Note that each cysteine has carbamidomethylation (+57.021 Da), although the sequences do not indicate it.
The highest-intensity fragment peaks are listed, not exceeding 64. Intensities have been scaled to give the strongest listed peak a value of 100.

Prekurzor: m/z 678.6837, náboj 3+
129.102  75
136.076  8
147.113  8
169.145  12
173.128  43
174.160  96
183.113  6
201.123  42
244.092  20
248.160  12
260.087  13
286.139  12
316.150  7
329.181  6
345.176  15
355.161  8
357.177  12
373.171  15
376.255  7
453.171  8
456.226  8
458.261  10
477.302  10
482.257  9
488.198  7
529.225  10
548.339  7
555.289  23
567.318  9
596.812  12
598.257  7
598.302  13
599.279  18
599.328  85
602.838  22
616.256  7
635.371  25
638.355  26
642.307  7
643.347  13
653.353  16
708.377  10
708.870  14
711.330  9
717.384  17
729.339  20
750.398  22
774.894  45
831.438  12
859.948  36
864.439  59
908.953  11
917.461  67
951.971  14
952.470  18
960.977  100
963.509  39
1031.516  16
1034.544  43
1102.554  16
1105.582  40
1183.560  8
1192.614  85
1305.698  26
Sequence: ISDGLDQLSAAVNDSATKTK [99%]
Formula: C84H144N24O34; Calculated monoisotopic mass: 2033.0277 Da; Share of listed intensity explained: 71%; Cleavages seen: 19 of 19; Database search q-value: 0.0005; Precursor neutral mass: 2033.029 Da
Peak assignments: 129.10: y1-H2O; 147.11: y1; 173.13: a2; 183.11: b2-H2O; 201.12: b2; 244.09: DQ internal; 248.16: y2; 260.09: SDG internal; 286.14: DGL internal; 316.15: b3; 329.18: QLS internal; 345.18: a4; 355.16: b4-H2O; 357.18: LDQ internal; 373.17: b4; 376.26: y3; 477.30: y4; 482.26: y9^2; 548.34: y5; 596.81: y12^2; 635.37: y6; 653.35: y13^2; 708.38: y14-H2O^2; 708.87: y14-NH3^2; 711.33: b7-H2O; 717.38: y14^2; 729.34: b7; 750.40: y7; 774.89: y15^2; 831.44: y16^2; 859.95: y17^2; 864.44: y8; 908.95: y18-NH3^2; 917.46: y18^2; 951.97: y19-H2O^2; 952.47: y19-NH3^2; 960.98: y19^2; 963.51: y9; 1034.54: y10; 1105.58: y11; 1192.61: y12; 1305.70: y13

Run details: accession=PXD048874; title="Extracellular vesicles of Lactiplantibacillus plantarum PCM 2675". Proteins carried in extracellular vesicles of the probiotic Lactiplantibacillus plantarum PCM 2675 were identified by shotgun proteomics. Vesicles were isolated from cells grown on MRS agar, and two biological replicates were analysed; there is no comparison group in this dataset. EVs from cells on MRS agar by differential centrifugation; 20 µg protein in SDS Tris buffer, sonicated, TCA precipitated, Trypsin/Lys-C digested; nanoLC (UltiMate 3000) with Q Exactive HF, data-dependent MS/MS. Recorded for this sample: organism: Lactiplantibacillus plantarum; strain: PCM 2675; material: extracellular vesicles; medium: MRS agar. Protease: trypsin. Recorded on Q Exactive HF.